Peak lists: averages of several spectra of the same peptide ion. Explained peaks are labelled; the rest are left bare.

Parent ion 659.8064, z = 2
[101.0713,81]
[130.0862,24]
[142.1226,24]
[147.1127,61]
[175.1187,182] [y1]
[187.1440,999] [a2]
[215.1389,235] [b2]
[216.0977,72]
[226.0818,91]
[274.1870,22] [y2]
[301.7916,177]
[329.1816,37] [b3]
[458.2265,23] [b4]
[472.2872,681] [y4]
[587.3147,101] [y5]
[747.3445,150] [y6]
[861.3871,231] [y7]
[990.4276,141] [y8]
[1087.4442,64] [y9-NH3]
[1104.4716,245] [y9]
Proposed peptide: TINENC(cam)DPTVR (moderate); TLNENC(cam)DPTVR (very low)

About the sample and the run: The sample was prepared from Escherichia coli. Fragmentation was done with HCD.